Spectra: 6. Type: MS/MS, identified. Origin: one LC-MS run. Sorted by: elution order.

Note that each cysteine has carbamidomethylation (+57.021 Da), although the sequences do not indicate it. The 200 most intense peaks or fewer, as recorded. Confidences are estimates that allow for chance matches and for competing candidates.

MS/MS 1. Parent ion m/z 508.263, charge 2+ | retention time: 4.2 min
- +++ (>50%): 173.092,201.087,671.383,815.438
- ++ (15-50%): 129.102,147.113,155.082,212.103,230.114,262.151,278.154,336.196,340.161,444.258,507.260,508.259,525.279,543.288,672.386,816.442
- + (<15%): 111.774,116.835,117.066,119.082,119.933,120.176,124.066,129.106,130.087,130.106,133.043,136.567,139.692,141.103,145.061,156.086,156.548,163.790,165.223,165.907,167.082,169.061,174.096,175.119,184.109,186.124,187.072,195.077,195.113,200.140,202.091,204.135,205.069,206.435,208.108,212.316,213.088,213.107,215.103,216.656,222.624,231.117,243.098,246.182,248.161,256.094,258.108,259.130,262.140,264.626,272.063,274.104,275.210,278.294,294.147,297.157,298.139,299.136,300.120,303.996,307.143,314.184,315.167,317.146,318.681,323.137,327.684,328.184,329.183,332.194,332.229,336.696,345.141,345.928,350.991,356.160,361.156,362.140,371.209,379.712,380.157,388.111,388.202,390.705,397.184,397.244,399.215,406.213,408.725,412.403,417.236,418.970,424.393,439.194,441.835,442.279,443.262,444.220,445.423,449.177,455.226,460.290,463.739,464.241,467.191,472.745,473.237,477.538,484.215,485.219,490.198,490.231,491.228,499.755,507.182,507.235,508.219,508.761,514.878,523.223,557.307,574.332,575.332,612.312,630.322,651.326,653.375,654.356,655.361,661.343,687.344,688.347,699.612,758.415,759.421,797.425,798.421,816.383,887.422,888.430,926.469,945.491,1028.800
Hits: {"AEGSPNQGKK": 0.99}
Mods: none | Matched intensity: 63% | Bond coverage: 9 of 9
Explained peaks: 117.07 (internal-GS-CO), 129.10 (y1-H2O), 130.09 (y1-NH3), 130.11 (y1-H2O M+1), 145.06 (internal-GS), 147.11 (y1), 169.06 (internal-EG-H2O), 173.09 (a2), 174.10 (a2 M+1), 184.11 (internal-PN-CO), 186.12 (internal-GK), 187.07 (internal-EG), 201.09 (b2), 202.09 (b2 M+1), 212.10 (internal-PN), 213.11 (internal-PN M+1), 230.11 (a3), 231.12 (a3 M+1), 256.09 (internal-EGS-H2O), 258.11 (b3), 274.10 (internal-EGS), 275.21 (y2), 299.14 (internal-SPN), 314.18 (internal-QGK), 317.15 (a4), 327.68 (y6-NH3(2+)), 328.18 (y6-NH3(2+) M+1), 332.23 (y3), 336.20 (y6(2+)), 336.70 (y6(2+) M+1), 340.16 (internal-PNQ), 345.14 (b4), 356.16 (internal-GSPN), 379.71 (y7(2+)), 397.18 (internal-PNQG), 399.22 (y8-H2O(2+)), 442.28 (y4-H2O), 443.26 (y4-NH3), 460.29 (y4), 463.74 (y9-H2O(2+)), 464.24 (y9-H2O(2+) M+1), 472.75 (y9(2+)), 508.26 (precursor(2+)), 508.76 (precursor(2+) M+1), 525.28 (internal-PNQGK), 557.31 (y5-NH3), 574.33 (y5), 575.33 (y5 M+1), 654.36 (y6-NH3), 655.36 (y6-NH3 M+1), 671.38 (y6), 672.39 (y6 M+1), 758.42 (y7), 759.42 (y7 M+1), 797.43 (y8-H2O), 798.42 (y8-H2O M+1), 815.44 (y8), 816.44 (y8 M+1), 926.47 (y9-H2O)

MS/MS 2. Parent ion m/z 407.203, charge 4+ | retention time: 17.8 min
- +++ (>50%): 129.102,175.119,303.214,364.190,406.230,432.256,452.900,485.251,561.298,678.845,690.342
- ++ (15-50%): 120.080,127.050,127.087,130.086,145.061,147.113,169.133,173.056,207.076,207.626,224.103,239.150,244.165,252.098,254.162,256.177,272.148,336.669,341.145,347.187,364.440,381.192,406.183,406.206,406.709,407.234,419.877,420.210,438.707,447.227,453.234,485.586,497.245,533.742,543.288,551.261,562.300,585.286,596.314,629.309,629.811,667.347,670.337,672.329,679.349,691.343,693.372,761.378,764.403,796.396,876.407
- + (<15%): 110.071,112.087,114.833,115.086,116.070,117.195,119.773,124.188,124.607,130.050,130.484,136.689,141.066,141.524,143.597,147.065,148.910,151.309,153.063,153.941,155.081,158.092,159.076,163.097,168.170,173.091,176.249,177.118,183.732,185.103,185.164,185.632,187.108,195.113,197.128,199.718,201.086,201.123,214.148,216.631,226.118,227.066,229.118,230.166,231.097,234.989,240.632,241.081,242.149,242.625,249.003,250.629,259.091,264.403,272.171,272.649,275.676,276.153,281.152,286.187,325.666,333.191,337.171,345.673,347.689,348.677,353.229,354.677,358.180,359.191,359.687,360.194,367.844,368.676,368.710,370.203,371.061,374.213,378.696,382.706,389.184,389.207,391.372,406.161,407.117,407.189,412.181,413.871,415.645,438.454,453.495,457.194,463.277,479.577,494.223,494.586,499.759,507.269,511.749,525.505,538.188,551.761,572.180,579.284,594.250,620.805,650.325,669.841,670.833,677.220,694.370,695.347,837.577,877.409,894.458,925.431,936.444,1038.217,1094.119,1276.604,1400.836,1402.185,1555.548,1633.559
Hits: {"DGPVRPQN(+0.98)AEEEKR": 0.99}
Mods: deamidation on N8 | Matched intensity: 56% | Bond coverage: 11 of 13
Explained peaks: 112.09 (imm(R-NH3)), 127.09 (internal-GP-CO), 143.60 (y2-NH3(2+)), 145.06 (a2), 155.08 (internal-GP), 158.09 (y1-NH3), 169.13 (internal-PV-CO), 173.06 (b2), 173.09 (internal-AE-CO), 175.12 (y1), 197.13 (internal-PV), 201.09 (internal-AE), 207.63 (y3-H2O(2+)), 216.63 (y3(2+)), 226.12 (internal-PQ), 231.10 (internal-EE-CO), 241.08 (internal-EE-H2O), 252.10 (b3-H2O), 254.16 (internal-RP), 256.18 (internal-VR), 259.09 (internal-EE), 272.15 (y4-H2O(2+)), 272.65 (y4-H2O(2+) M+1), 281.15 (y4(2+)), 286.19 (y2-NH3), 303.21 (y2), 336.67 (y5-H2O(2+)), 337.17 (y5-H2O(2+) M+1), 341.15 (internal-PQN(+0.98)), 345.67 (y5(2+)), 353.23 (internal-PVR), 364.19 (y12(4+)), 364.44 (y12(4+) M+1), 367.84 (y9(3+)), 381.19 (y6(2+)), 412.18 (internal-PQN(+0.98)A), 419.88 (y10(3+)), 420.21 (y10(3+) M+1), 432.26 (y3), 438.71 (y7(2+)), 452.90 (y11(3+)), 453.23 (y11(3+) M+1), 485.25 (y12(3+)), 485.59 (y12(3+) M+1), 494.22 (y8-NH3(2+)), 497.25 (internal-RPQN(+0.98)), 507.27 (b5-H2O), 543.29 (y4-H2O), 551.26 (y9(2+)), 551.76 (y9(2+) M+1), 561.30 (y4), 562.30 (y4 M+1), 629.31 (y10(2+)), 629.81 (y10(2+) M+1), 669.84 (y11-H2O(2+)), 670.34 (y11-NH3(2+)), 670.83 (y11-NH3(2+) M+1), 672.33 (y5-H2O), 678.85 (y11(2+)), 679.35 (y11(2+) M+1), 690.34 (y5), 691.34 (y5 M+1), 693.37 (internal-PVRPQN(+0.98)), 694.37 (internal-PVRPQN(+0.98) M+1), 761.38 (y6), 876.41 (y7), 877.41 (y7 M+1), 936.44 (b9)

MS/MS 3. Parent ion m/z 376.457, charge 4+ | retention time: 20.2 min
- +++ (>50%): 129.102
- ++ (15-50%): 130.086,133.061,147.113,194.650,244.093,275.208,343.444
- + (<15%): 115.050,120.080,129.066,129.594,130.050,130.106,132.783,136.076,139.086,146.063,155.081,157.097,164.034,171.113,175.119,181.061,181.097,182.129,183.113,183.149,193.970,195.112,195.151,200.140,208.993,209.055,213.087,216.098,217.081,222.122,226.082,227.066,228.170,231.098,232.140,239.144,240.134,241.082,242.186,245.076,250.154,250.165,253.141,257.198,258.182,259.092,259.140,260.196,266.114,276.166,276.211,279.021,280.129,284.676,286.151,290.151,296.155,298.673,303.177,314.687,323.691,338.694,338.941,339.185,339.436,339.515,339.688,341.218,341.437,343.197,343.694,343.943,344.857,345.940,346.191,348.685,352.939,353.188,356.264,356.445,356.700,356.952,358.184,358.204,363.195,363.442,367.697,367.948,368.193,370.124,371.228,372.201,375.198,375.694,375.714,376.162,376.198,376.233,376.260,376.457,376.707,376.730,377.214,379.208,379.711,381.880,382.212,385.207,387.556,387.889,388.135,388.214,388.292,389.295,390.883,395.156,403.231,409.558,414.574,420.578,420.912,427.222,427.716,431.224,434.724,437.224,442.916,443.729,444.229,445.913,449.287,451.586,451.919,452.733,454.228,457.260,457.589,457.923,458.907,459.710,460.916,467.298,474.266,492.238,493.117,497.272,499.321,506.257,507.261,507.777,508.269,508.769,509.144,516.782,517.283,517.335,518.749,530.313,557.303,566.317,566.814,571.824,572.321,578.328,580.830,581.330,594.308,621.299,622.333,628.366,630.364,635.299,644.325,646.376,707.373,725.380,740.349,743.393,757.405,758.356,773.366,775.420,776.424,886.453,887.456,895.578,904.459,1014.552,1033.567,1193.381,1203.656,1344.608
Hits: {"DQVKKEEEELKK": 0.99}
Mods: none | Matched intensity: 46% | Bond coverage: 10 of 11
Explained peaks: 129.10 (y1-H2O), 129.59 (y2-NH3(2+)), 130.09 (y1-NH3), 147.11 (y1), 194.65 (y3(2+)), 195.15 (y3(2+) M+1), 216.10 (a2), 226.08 (b2-H2O), 227.07 (b2-NH3), 244.09 (b2), 250.17 (y4-H2O(2+)), 257.20 (y2-H2O), 258.18 (y2-NH3), 275.21 (y2), 276.21 (y2 M+1), 314.69 (y5-H2O(2+)), 323.69 (y5(2+)), 344.86 (y8(3+)), 356.26 (internal-VKK), 370.12 (internal-EEE-H2O), 371.23 (internal-ELK), 372.20 (precursor-NH3(4+)), 376.46 (precursor(4+)), 376.71 (precursor(4+) M+1), 379.21 (y6-H2O(2+)), 379.71 (y6-H2O(2+) M+1), 387.56 (y9(3+)), 387.89 (y9(3+) M+1), 388.14 (internal-EEE), 388.21 (y6(2+)), 388.29 (y3), 389.30 (y3 M+1), 420.58 (y10(3+)), 420.91 (y10(3+) M+1), 443.73 (y7-H2O(2+)), 444.23 (y7-H2O(2+) M+1), 452.73 (y7(2+)), 454.23 (b4-NH3), 499.32 (y4-H2O), 507.78 (y8-H2O(2+)), 508.27 (y8-NH3(2+)), 508.77 (y8-NH3(2+) M+1), 516.78 (y8(2+)), 517.28 (y8(2+) M+1), 517.34 (y4), 571.82 (y9-H2O(2+)), 572.32 (y9-H2O(2+) M+1), 580.83 (y9(2+)), 581.33 (y9(2+) M+1), 628.37 (y5-H2O), 630.36 (y10(2+)), 646.38 (y5), 757.41 (y6-H2O), 775.42 (y6), 776.42 (y6 M+1), 886.45 (y7-H2O), 887.46 (y7-H2O M+1), 904.46 (y7), 1014.55 (y8-H2O)

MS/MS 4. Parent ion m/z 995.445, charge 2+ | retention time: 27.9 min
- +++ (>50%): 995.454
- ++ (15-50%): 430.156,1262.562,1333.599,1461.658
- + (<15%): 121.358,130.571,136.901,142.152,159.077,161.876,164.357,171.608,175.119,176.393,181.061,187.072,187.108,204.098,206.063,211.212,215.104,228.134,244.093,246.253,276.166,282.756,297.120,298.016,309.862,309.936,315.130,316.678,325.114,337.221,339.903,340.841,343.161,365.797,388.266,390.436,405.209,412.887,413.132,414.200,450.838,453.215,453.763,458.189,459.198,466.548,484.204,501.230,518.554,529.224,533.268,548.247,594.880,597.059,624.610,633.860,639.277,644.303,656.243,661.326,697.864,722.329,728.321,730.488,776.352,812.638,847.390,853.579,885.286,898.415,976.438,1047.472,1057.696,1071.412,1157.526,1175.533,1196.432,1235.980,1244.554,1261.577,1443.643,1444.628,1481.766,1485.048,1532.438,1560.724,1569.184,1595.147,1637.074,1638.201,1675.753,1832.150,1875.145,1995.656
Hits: {"DAQDVQASQAEADQQQ(+0.98)TR": 0.95}
Mods: deamidation on Q16 | Matched intensity: 53% | Bond coverage: 16 of 17
Explained peaks: 159.08 (a2), 175.12 (y1), 187.07 (b2), 187.11 (internal-DV-CO), 215.10 (internal-DV), 228.13 (internal-VQ), 244.09 (internal-QD), 276.17 (y2), 297.12 (b3-H2O), 315.13 (b3), 343.16 (internal-QDV), 405.21 (y3), 413.13 (b4-NH3), 414.20 (internal-AQDV), 430.16 (b4), 501.23 (a5), 529.22 (b5), 533.27 (y4), 639.28 (b6-H2O), 644.30 (y5-NH3), 661.33 (y5), 722.33 (y13-H2O(2+)), 728.32 (b7), 776.35 (y6), 847.39 (y7), 976.44 (y8), 1047.47 (y9), 1157.53 (y10-H2O), 1175.53 (y10), 1244.55 (y11-H2O), 1262.56 (y11), 1333.60 (y12), 1443.64 (y13-H2O), 1444.63 (y13-NH3), 1461.66 (y13), 1560.72 (y14), 1675.75 (y15)

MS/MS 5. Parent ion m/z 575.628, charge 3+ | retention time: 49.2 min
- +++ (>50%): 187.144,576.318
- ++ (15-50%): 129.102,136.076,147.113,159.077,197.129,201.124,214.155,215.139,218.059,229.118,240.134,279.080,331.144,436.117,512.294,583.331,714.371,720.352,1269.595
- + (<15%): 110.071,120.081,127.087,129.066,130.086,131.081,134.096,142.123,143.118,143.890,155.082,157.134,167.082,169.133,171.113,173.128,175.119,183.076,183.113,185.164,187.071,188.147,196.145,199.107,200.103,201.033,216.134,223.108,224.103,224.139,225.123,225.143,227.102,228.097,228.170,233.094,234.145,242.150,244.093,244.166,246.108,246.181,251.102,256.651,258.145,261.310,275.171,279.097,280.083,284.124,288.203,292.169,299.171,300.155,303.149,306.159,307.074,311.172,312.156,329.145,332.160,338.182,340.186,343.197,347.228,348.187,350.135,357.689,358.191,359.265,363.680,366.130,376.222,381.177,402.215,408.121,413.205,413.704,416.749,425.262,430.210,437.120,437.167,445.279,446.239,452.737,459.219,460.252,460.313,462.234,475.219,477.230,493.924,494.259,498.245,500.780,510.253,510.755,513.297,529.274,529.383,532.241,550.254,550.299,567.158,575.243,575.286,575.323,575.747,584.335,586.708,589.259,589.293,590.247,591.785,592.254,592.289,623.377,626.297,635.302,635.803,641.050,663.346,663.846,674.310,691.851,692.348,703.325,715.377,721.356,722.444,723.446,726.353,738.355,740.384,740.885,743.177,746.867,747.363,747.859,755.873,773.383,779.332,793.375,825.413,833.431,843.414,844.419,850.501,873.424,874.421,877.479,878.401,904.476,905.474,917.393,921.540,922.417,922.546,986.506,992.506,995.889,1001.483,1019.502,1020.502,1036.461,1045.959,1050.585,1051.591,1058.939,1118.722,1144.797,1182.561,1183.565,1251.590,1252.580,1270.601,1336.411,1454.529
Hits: {"TLQISYDALKDENSK": 0.99}
Mods: none | Matched intensity: 35% | Bond coverage: 13 of 14
Explained peaks: 129.10 (y1-H2O), 130.09 (y1-NH3), 136.08 (imm(Y)), 147.11 (y1), 187.14 (a2), 188.15 (a2 M+1), 197.13 (b2-H2O), 215.14 (b2), 216.13 (y2-H2O), 234.15 (y2), 300.16 (internal-DAL), 343.20 (b3), 348.19 (y3), 350.14 (internal-YDA), 366.13 (internal-SYD), 437.17 (internal-SYDA), 452.74 (y8(2+)), 459.22 (y4-H2O), 477.23 (y4), 510.25 (y9(2+)), 510.76 (y9(2+) M+1), 591.79 (y10(2+)), 592.25 (y5), 592.29 (y10(2+) M+1), 626.30 (y11-H2O(2+)), 635.30 (y11(2+)), 635.80 (y11(2+) M+1), 691.85 (y12(2+)), 692.35 (y12(2+) M+1), 703.33 (y6-NH3), 720.35 (y6), 721.36 (y6 M+1), 746.87 (y13-H2O(2+)), 747.36 (y13-NH3(2+)), 747.86 (y13-NH3(2+) M+1), 755.87 (y13(2+)), 833.43 (y7), 904.48 (y8), 905.47 (y8 M+1), 1001.48 (y9-H2O), 1019.50 (y9), 1020.50 (y9 M+1), 1182.56 (y10), 1183.57 (y10 M+1), 1251.59 (y11-H2O), 1269.60 (y11), 1270.60 (y11 M+1)

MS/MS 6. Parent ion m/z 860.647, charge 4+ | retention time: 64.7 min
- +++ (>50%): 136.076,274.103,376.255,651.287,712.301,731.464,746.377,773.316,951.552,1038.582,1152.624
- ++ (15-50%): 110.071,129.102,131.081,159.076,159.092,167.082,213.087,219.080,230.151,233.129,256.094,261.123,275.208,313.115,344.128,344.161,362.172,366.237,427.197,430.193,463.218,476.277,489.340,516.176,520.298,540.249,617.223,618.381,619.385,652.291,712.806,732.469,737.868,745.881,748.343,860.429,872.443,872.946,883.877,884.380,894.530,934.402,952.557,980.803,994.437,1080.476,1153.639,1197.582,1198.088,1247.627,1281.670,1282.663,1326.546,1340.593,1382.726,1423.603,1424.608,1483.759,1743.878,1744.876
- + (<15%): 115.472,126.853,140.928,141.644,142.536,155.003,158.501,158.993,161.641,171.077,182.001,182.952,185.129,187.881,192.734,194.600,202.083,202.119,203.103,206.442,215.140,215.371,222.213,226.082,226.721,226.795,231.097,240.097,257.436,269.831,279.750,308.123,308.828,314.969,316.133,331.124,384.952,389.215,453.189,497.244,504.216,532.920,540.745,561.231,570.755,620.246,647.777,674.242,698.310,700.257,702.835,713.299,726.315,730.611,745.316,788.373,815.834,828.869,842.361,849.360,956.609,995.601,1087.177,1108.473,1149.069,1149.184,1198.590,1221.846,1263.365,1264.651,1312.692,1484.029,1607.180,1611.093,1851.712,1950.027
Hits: {"TGDPN(+0.98)MGDSAVPTHWEPYTTENSGYLEITKK": 0.99}
Mods: deamidation on N5 | Matched intensity: 54% | Bond coverage: 19 of 30
Explained peaks: 110.07 (imm(H)), 129.10 (y1-H2O), 131.08 (a2), 136.08 (imm(Y)), 159.08 (b2), 159.09 (imm(W)), 202.08 (internal-NS), 203.10 (internal-TT), 213.09 (internal-DP), 215.14 (internal-IT), 230.15 (internal-TK), 231.10 (internal-TE), 233.13 (internal-PY-CO), 256.09 (b3-H2O), 261.12 (internal-PY), 274.10 (b3), 275.21 (y2), 308.12 (internal-SGY), 313.12 (internal-ENS-H2O), 331.12 (internal-ENS), 344.13 (internal-PN(+0.98)M), 344.16 (internal-PYT-H2O), 362.17 (internal-PYT), 366.24 (y6(2+)), 376.26 (y3), 453.19 (internal-HWE), 463.22 (internal-PYTT), 476.28 (y8(2+)), 489.34 (y4), 516.18 (internal-PN(+0.98)MGD), 617.22 (b6), 618.38 (y5), 619.39 (y5 M+1), 651.29 (internal-PTHWE), 652.29 (internal-PTHWE M+1), 674.24 (b7), 731.46 (y6), 732.47 (y6 M+1), 748.34 (internal-PTHWEP), 872.44 (y15(2+)), 872.95 (y15(2+) M+1), 894.53 (y7), 951.55 (y8), 952.56 (y8 M+1), 1038.58 (y9), 1149.07 (y19(2+)), 1152.62 (y10), 1197.58 (y20(2+)), 1198.09 (y20(2+) M+1), 1198.59 (y20(2+) M+2), 1264.65 (y11-NH3), 1281.67 (y11), 1282.66 (y11 M+1), 1382.73 (y12), 1483.76 (y13), 1743.88 (y15), 1744.88 (y15 M+1)

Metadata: The sample derives from Homo sapiens. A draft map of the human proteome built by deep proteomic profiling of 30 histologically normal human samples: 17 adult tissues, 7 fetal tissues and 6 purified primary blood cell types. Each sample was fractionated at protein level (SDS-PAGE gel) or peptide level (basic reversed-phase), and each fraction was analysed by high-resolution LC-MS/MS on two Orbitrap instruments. Sample conditions: clinical group: histologically normal; time: adult; material: pancreas; extract: basic reversed-phase peptide fractionation; method: basic reversed-phase fractionation, LTQ Orbitrap Elite; fraction: 08. Proteins were cut into peptides with trypsin. The peptide ions were fragmented by HCD.